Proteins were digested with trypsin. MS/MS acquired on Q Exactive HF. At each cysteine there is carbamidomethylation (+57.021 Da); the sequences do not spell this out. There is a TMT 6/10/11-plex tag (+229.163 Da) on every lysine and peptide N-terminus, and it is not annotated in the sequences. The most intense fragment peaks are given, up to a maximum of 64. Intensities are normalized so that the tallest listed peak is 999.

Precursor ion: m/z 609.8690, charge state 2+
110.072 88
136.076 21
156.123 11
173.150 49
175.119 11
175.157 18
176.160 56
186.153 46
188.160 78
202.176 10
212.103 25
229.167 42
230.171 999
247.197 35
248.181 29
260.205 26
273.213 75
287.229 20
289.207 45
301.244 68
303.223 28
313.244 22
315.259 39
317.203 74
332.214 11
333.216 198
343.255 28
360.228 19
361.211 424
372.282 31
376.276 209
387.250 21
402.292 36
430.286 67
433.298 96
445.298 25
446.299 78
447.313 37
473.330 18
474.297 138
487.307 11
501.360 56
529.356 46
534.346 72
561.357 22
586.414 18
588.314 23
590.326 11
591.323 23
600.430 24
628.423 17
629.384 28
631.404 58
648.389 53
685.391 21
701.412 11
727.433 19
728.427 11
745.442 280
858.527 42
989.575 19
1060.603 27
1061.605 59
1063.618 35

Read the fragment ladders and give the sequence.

Precursor m/z = 609.8690, charge = 2+, neutral mass = 1217.723 Da.

y ladder from the C-terminus, baseline water + proton = 19.018:
y1 376.276: +357.258 = K(+229.16)
y2 433.298: +57.022 = G
y3 534.346: +101.048 = T
y4 648.389: +114.043 = N
y5 745.442: +97.053 = P
y6 858.527: +113.085 = L/I
Subtracting the last y ion from MH+: 360.20 = M with the terminal +229.16

Reading from the N-terminal end, the b series starts at a proton (1.007):
b1 361.211: +360.204 = M with the terminal +229.16
b2 474.297: +113.086 = L/I
b4 685.391: +211.094 = tentatively N + P, order unknown
From the last b ion to the whole peptide (MH+, less water): 515.33 = unidentified residues

Peptide matched to the spectrum: MLPNTGK, computed mass 1217.721 Da. Note that the steps do not separate L from I.

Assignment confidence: very high
Fragment assignments:
m/z 230.171: tag ion
m/z 333.216: a1
m/z 361.211: b1
m/z 376.276: y1
m/z 433.298: y2
m/z 446.299: a2
m/z 474.297: b2
m/z 534.346: y3
m/z 648.389: y4
m/z 685.391: b4
m/z 727.433: y5-H2O
m/z 745.442: y5
m/z 858.527: y6